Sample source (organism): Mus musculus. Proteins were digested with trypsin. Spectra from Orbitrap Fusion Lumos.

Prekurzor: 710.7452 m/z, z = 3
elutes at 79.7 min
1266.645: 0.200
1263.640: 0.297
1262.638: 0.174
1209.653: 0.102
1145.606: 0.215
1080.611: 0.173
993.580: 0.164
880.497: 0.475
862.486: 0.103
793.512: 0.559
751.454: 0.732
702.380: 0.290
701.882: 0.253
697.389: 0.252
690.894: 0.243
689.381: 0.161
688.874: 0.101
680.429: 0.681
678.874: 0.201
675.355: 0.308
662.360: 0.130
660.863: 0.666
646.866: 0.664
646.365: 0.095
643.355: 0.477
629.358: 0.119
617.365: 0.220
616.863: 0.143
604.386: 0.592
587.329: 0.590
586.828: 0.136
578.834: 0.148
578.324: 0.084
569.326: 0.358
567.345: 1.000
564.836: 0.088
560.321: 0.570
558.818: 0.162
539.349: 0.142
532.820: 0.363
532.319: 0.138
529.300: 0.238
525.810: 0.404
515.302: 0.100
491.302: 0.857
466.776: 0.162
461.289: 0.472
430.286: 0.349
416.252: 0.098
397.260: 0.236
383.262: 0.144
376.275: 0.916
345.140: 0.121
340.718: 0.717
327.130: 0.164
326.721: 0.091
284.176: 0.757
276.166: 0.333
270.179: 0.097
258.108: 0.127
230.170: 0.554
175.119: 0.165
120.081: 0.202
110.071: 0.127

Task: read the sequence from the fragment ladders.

The precursor at m/z 710.7452, charge 3+, has a neutral mass of 2129.214 Da.

The y-ion series, read from the C-terminus, with a start of 19.018 (water plus a proton):
y1 376.275: +357.257 = K(+229.16)
y2 491.302: +115.027 = D
y3 604.386: +113.084 = L/I
y4 751.454: +147.068 = F
y5 880.497: +129.043 = E
y6 993.580: +113.083 = L/I
y7 1080.611: +87.031 = S
y8 1209.653: +129.042 = E
Gap between the last y ion and the whole peptide (MH+): 920.57 = a gap, not read here

b ions: N-terminus first, starting mass one proton (1.007):
b2 430.286: +429.279 = a gap that fits L/I + S, or T + V, after taking off the terminal +229.16 (order open)
b3 567.345: +137.059 = H
b4 680.429: +113.084 = L/I
b5 793.512: +113.083 = L/I

Between the cleavages of b 793.512 and y 1209.653, by the precursor mass: 128.06 = Q

Reading, N- to C-terminus: [429.279 Da]HLLQESLEFLDK(tmt) (unresolved stretches are given as masses). L = Leu or Ile.

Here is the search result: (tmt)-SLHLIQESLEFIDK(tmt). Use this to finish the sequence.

Gap 429.279 -> (tmt)-SL (429.279)
Its calculated mass is 2129.214 Da, and the precursor gives 2129.214.

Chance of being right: 0.99
Annotated peaks:
m/z 567.345: b3
m/z 376.275: y1
m/z 491.302: y2
m/z 284.176: b3++
m/z 751.454: y4
m/z 340.718: b4++
m/z 680.429: b4
m/z 604.386: y3
m/z 560.321: b8-H2O++
m/z 793.512: b5
m/z 230.170: whole tag
m/z 880.497: y5
m/z 461.289: b6++
m/z 525.810: b7++
m/z 569.326: b8++
m/z 430.286: b2
m/z 397.260: b5++
m/z 120.081: Imm-F
m/z 1080.611: y7
m/z 327.130: int QES-H2O
m/z 993.580: y6
m/z 616.863: b9-H2O++
m/z 539.349: a3
m/z 258.108: int QE
m/z 110.071: Imm-H
m/z 345.140: int QES
m/z 862.486: y5-H2O
m/z 1209.653: y8